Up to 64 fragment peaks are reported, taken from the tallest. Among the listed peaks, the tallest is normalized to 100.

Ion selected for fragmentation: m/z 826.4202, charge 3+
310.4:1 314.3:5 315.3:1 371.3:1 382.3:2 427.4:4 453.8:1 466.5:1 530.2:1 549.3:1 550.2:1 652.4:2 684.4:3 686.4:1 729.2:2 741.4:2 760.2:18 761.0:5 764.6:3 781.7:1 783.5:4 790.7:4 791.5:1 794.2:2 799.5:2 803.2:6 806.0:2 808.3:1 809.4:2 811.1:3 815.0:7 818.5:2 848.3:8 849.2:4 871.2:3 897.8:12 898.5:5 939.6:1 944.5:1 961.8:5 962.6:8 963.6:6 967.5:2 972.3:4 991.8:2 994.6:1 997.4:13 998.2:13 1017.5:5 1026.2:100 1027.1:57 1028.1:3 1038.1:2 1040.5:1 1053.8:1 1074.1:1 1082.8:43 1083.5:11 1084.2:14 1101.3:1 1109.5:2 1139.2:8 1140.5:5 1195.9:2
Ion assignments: 314.3 b3, 427.4 b4, 684.4 b7, 760.2 y20^3+, 783.5 b8, 848.3 y14^2+, 897.8 y15^2+, 898.5 b9, 997.4 y17^2+, 1026.2 y18^2+, 1082.8 y19^2+, 1139.2 y20^2+
Candidate: AEILGAEVDEEGFLVDLKDWTK
Confidence: 99%
Mods: none
Chemical formula: C112H173N25O38
Precursor mass error: +0.6 ppm
Bond coverage: 7 of 21
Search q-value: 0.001
Measured neutral mass: 2476.239 Da

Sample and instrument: Organisms in this study: Bathymodiolus thermophilus and Bathymodiolus azoricus. Experimental condition: material: gill tissue. The protease used was trypsin. Fragment masses are of low resolution, good to about 0.5 m/z.